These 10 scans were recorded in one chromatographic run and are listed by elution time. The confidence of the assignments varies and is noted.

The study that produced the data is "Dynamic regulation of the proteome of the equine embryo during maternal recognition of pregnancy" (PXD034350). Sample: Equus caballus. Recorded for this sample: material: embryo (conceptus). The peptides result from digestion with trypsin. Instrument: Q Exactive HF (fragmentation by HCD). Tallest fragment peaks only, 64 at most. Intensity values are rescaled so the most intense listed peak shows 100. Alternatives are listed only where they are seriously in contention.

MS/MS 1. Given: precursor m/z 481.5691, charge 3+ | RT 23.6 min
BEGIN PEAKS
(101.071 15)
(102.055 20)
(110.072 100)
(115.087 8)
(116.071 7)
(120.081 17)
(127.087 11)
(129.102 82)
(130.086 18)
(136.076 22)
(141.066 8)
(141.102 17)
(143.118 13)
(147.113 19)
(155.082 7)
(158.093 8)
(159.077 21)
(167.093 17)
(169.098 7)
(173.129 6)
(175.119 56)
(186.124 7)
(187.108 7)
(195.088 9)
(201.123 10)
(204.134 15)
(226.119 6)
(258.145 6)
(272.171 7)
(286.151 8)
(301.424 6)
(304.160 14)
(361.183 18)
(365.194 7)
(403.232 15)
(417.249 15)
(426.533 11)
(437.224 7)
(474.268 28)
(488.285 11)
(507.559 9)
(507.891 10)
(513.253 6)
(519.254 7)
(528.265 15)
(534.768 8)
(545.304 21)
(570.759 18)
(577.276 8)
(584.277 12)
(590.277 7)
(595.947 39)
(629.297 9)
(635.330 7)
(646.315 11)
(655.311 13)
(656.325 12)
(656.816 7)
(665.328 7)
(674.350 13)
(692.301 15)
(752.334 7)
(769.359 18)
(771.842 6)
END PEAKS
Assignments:
y1: 175.119
y2: 361.183
y3: 474.268
y4: 545.304
y5: 674.350
b5: 584.277
b6: 655.311
b7: 769.359
y1-NH3: 158.093
b4-H2O: 437.224
b7-NH3: 752.334
imm E: 102.055
Best candidate: NSRPEANEALE(cam)R
Certainty: 0.55
Not ruled out: NSRPEANE(cam)ALER (0.15)
The peaks do not settle the modification site.

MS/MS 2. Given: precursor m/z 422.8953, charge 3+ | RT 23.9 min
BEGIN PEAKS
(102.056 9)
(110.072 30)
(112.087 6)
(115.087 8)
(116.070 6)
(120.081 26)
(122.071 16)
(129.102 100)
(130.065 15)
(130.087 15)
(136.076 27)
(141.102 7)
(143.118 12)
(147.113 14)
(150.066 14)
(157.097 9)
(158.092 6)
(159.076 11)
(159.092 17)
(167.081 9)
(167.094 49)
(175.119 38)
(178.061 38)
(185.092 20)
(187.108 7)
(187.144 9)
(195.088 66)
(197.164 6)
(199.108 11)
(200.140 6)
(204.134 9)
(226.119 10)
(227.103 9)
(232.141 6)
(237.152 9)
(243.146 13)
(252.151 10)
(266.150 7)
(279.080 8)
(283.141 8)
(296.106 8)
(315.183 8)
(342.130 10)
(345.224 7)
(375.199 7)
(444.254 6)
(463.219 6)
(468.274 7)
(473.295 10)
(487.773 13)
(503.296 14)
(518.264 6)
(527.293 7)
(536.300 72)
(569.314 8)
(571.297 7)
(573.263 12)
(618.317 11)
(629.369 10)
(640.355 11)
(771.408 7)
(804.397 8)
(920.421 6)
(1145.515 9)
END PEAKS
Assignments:
y1: 175.119
y4: 473.295
y4++: 237.152
y8++: 444.254
y9++: 487.773
y10++: 536.300
b2: 195.088
b6++: 283.141
y1-NH3: 158.092
y5-NH3: 571.297
y7-NH3: 771.408
y10-H2O++: 527.293
a2: 167.094
imm H: 110.072
imm R-NH3: 112.087
Best candidate: GHPSVSLDAARR picked at isotope +1
Certainty: 0.99
Bond coverage: 6 of 11

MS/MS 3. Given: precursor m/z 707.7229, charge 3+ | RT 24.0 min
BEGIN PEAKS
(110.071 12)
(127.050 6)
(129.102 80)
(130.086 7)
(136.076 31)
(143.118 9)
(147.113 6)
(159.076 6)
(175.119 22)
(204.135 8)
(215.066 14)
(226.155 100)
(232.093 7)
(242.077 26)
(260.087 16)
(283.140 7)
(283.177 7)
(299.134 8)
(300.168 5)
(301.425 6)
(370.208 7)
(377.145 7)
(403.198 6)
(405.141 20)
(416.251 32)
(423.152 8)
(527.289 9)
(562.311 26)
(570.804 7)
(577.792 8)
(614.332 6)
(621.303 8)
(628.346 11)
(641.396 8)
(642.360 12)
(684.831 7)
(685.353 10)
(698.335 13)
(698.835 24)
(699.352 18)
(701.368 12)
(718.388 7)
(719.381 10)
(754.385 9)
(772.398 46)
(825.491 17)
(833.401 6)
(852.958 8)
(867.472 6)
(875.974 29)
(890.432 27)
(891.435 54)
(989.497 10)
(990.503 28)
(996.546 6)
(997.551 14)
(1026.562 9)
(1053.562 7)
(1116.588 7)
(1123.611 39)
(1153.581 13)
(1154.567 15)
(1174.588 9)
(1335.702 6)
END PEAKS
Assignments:
y1: 147.113
y4: 416.251
y6: 641.396
y8: 825.491
y11: 1026.562
y12: 1123.611
y12++: 562.311
y18++: 875.974
b4: 370.208
b6: 614.332
b7: 701.368
b8: 772.398
b10: 997.551
b18++: 852.958
y1-H2O: 129.102
y1-NH3: 130.086
y18-NH3++: 867.472
b2-H2O: 127.050
b8-H2O: 754.385
GPK internal: 283.177
PGGS internal: 299.134
PFSA internal: 403.198
PKPFSA internal: 628.346
Best candidate: SGPKPFSAPKPGGSPSPKPATK picked at isotope +1
Certainty: 0.90
Bond coverage: 10 of 21

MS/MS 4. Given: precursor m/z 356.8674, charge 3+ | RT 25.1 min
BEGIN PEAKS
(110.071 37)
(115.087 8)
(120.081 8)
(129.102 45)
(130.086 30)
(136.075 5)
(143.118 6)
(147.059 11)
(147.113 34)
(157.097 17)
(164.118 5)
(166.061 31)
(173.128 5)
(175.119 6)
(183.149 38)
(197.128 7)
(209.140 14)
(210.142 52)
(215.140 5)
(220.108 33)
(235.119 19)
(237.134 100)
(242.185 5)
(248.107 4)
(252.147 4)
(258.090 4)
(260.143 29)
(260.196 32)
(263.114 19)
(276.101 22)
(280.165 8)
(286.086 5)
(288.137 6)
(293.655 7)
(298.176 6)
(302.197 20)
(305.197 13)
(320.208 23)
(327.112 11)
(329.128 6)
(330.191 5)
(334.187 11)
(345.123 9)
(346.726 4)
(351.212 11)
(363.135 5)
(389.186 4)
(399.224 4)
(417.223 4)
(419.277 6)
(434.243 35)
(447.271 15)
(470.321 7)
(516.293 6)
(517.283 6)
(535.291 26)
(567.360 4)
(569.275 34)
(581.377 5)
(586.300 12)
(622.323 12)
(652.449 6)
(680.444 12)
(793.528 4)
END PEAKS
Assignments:
y1: 147.113
y3: 434.243
y4: 535.291
y5: 622.323
b4: 447.271
y1-H2O: 129.102
y1-NH3: 130.086
y4-H2O: 517.283
b3-H2O: 330.191
b5-H2O: 516.293
a3: 320.208
a4: 419.277
HPV internal: 334.187
TM(cam)V internal: 389.186
imm H: 110.071
Best candidate: IHPVSTM(cam)VK
Certainty: 0.75

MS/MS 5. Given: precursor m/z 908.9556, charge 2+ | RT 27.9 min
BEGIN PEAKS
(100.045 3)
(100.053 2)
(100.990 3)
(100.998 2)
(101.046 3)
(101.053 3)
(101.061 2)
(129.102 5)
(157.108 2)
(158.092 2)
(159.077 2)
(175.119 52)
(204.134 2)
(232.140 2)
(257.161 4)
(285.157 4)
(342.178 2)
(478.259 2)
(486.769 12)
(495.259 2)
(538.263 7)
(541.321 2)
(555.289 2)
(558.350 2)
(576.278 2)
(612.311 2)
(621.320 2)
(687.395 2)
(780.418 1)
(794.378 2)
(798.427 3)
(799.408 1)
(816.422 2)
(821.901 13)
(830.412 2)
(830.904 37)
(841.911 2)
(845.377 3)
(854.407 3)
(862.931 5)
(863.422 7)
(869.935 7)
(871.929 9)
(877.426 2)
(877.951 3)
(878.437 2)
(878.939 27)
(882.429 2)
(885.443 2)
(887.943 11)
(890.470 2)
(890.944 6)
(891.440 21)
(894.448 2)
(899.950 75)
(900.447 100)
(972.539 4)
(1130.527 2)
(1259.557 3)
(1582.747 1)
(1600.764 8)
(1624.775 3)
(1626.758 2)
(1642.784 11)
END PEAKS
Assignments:
y1: 175.119
y4: 558.350
y5: 687.395
y6: 816.422
y7: 972.539
y7++: 486.769
y10++: 621.320
b2: 285.157
b3: 342.178
b5: 576.278
b8: 845.377
b10: 1130.527
b11: 1259.557
b14: 1642.784
b14++: 821.901
y1-H2O: 157.108
y1-NH3: 158.092
y4-NH3: 541.321
y6-H2O: 798.427
y6-NH3: 799.408
y7-NH3++: 478.259
y10-H2O++: 612.311
b14-H2O: 1624.775
a2: 257.161
p-H2O++: 899.950
p-NH3++: 900.447
Best candidate: (cam)-NLGFSPGDREENIRR
Certainty: 0.75

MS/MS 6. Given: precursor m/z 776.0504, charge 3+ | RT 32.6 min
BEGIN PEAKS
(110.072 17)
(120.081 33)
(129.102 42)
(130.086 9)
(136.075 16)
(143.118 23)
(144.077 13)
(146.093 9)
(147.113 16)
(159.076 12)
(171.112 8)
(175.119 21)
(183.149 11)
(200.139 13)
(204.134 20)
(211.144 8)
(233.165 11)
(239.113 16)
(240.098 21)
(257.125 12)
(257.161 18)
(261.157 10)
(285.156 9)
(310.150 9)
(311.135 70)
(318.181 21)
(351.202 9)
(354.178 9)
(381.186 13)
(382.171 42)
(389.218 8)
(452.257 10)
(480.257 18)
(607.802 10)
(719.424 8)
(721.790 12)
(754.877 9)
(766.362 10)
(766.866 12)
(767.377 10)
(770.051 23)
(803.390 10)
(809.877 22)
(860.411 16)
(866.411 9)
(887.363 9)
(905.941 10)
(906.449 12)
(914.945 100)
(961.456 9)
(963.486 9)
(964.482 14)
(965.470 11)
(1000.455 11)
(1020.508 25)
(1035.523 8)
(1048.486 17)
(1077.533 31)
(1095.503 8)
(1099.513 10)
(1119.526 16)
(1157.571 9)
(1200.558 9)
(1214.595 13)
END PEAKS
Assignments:
y1: 175.119
y7++: 389.218
y8: 963.486
y9: 1020.508
y10: 1077.533
y11: 1214.595
y11++: 607.802
y14++: 766.362
y15++: 809.877
y16++: 866.411
y17++: 914.945
y18++: 964.482
y20++: 1035.523
b2: 257.125
y17-H2O++: 905.941
b2-H2O: 239.113
b2-NH3: 240.098
b3-H2O: 310.150
b3-NH3: 311.135
b4-H2O: 381.186
b4-NH3: 382.171
b5-H2O: 480.257
p-H2O+++: 770.051
AV-CO internal: 143.118
AV internal: 171.112
PL-CO internal: 183.149
PL internal: 211.144
AVF internal: 318.181
imm H: 110.072
imm F: 120.081
y14++ 13C: 766.866
y17-H2O++ 13C: 906.449
Best candidate: QQAAVPLSSETHGGE(cam)DVAVFAR
Certainty: 0.20
Not ruled out: QQAAVPLSSETHGGED(cam)VAVFAR (0.20)
The peaks do not settle the modification site.

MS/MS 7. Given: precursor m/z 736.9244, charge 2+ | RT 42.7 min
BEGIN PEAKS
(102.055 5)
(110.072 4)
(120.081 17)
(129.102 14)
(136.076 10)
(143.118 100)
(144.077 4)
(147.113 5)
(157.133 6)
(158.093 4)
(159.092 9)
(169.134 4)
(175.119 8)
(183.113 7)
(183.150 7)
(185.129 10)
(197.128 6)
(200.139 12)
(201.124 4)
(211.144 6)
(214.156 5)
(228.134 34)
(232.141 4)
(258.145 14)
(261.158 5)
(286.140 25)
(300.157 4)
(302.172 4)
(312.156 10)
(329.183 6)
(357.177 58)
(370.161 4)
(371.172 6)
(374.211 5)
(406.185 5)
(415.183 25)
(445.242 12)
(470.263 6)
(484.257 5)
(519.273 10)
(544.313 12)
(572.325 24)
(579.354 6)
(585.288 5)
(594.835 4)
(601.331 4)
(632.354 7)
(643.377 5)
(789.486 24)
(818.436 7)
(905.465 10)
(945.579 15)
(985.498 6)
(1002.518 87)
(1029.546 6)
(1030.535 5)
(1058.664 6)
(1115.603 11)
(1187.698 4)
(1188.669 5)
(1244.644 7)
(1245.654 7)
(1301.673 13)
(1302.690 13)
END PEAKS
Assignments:
y1: 147.113
y5: 579.354
y7: 789.486
y9: 945.579
y10: 1058.664
y11: 1187.698
b2: 286.140
b3: 415.183
b5: 585.288
y1-H2O: 129.102
a1: 143.118
a2: 258.145
ELG internal: 300.157
PLY internal: 374.211
PLYA internal: 445.242
PLYAV internal: 544.313
PLYAVV internal: 643.377
imm E: 102.055
imm Y: 136.076
Best candidate: (cam)-LDELGVPLYAVVK
Certainty: 0.45
Not ruled out: LD(cam)ELGVPLYAVVK (0.30)
The peaks do not settle the modification site.

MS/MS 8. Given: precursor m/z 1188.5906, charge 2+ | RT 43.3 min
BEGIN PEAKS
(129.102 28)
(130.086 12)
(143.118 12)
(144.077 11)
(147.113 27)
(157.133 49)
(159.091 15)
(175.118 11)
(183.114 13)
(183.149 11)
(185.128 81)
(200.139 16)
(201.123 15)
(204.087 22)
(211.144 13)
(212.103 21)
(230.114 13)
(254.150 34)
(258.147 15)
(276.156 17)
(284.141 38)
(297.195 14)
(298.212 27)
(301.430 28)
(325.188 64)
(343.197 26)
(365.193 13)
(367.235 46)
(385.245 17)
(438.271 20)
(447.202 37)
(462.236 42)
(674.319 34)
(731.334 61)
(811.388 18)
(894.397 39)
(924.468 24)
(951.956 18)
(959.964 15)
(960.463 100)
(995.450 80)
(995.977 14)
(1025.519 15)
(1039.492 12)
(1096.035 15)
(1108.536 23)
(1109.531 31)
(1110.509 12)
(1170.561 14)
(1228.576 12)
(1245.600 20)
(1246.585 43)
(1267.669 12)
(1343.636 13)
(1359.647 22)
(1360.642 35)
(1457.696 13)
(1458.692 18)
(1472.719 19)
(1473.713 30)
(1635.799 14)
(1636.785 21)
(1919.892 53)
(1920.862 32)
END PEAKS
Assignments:
y1: 147.113
y2: 276.156
y3: 462.236
y5: 674.319
y6: 731.334
y7: 894.397
y8: 995.450
y9: 1108.536
y10: 1245.600
y11: 1360.642
y12: 1473.713
y13: 1636.785
y15: 1919.892
y15++: 960.463
y16++: 995.977
y17++: 1039.492
y18++: 1096.035
b2: 185.128
b3: 298.212
b4: 385.245
b11: 1267.669
y1-H2O: 129.102
y1-NH3: 130.086
y2-H2O: 258.147
y10-NH3: 1228.576
y15-NH3++: 951.956
b4-H2O: 367.235
b5-H2O: 438.271
a2: 157.133
LS-H2O internal: 183.114
LS internal: 201.123
PW internal: 284.141
PWY internal: 447.202
imm W: 159.091
y9 13C: 1109.531
Best candidate: ALLSAPWYLN(deam)HITYGPDWEK picked at isotope +1
Certainty: 0.90
Bond coverage: 16 of 19

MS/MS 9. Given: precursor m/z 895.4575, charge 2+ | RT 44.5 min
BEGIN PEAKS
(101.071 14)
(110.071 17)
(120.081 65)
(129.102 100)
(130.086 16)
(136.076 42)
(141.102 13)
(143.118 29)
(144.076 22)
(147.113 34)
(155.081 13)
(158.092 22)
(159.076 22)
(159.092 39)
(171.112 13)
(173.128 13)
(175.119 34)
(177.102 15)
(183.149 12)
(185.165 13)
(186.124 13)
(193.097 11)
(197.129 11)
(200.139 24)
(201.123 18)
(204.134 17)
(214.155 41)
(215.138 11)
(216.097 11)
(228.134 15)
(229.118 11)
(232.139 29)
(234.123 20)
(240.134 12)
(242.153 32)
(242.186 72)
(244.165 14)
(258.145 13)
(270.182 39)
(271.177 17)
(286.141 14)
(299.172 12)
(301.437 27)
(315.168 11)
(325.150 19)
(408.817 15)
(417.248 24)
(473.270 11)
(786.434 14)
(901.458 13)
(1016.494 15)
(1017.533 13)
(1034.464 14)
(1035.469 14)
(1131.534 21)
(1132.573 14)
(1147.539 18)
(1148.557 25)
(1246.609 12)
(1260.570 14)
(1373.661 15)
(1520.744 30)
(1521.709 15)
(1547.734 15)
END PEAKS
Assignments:
y1: 175.119
y2: 232.139
y8: 786.434
y9: 901.458
y10: 1016.494
y11: 1131.534
y12: 1260.570
y13: 1373.661
y14: 1520.744
b2: 270.182
b3: 417.248
y1-NH3: 158.092
a1: 129.102
a2: 242.186
DVA internal: 286.141
imm F: 120.081
Best candidate: (cam)-VIFLEDDDVAAVVDGR
Certainty: 0.35

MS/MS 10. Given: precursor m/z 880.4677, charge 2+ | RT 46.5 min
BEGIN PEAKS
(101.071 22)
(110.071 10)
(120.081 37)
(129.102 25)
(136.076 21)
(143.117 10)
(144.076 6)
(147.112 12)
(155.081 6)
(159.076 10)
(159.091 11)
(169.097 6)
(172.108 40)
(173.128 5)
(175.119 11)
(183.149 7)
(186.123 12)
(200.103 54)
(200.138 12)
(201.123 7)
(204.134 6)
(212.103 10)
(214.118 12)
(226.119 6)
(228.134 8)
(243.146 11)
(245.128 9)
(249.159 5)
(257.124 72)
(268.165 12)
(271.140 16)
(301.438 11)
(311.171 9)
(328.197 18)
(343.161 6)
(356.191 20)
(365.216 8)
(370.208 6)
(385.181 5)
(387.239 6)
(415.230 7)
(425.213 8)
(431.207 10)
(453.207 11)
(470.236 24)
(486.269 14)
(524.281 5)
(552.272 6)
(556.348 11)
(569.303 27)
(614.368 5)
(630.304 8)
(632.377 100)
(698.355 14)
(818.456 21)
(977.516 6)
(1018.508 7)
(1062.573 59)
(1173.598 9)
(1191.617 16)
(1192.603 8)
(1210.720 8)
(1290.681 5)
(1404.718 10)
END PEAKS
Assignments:
y1: 147.112
y3: 365.216
y6: 632.377
y7: 818.456
y9: 1062.573
y10: 1191.617
y11: 1290.681
y12: 1404.718
b2: 200.103
b3: 257.124
b4: 356.191
b5: 470.236
b6: 569.303
b7: 698.355
y1-H2O: 129.102
y2-H2O: 200.138
y2-NH3: 201.123
y10-H2O: 1173.598
b5-NH3: 453.207
b6-NH3: 552.272
a1: 101.071
a2: 172.108
a4: 328.197
PG internal: 155.081
VN-CO internal: 186.123
VN internal: 214.118
AGV internal: 228.134
PF internal: 245.128
PGL internal: 268.165
GVN internal: 271.140
NVE internal: 343.161
GVNV internal: 370.208
PGLF internal: 415.230
PFW internal: 431.207
PGLFA internal: 486.269
imm F: 120.081
imm W: 159.091
Best candidate: (cam)-AAGVNVEPFWPGLFAK
Certainty: 0.35